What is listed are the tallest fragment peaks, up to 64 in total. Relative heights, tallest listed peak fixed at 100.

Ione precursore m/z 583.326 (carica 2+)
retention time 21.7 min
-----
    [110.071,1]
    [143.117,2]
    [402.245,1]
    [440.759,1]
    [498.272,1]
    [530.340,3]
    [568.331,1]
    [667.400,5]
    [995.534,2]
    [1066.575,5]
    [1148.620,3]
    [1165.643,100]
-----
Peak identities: [(402.245, "y3"), (530.340, "y4"), (667.400, "y5"), (440.759, "y7++"), (995.534, "y8"), (498.272, "y8++"), (143.117, "a2"), (1165.643, "p"), (110.071, "H immonium")]
Match: GLDNVHKQRV - strong
PTMs: none
Elemental formula: C49H84N18O15
Calculated monoisotopic mass: 1164.6364 Da
Matched intensity: 93%
Cleavages seen: 5 of 9
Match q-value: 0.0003
Protein: Kinesin light chain 1 (KLC1, Q07866)
Residues: 497-506
Order taken from the database: G1-L2, N4-V5, Q8-V10

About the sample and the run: The origin of the sample is Homo sapiens. Sample conditions: run type: fraction series; strain: SK-N-MC expressing HLA-A*02:01; material: cells; health: Ewing sarcoma; treatment: untreated; extract: HLA class I peptides (bb7.2 immunoprecipitation); fraction: 10. Digestion: none; peptides measured without protease treatment. These spectra were measured on Orbitrap Fusion.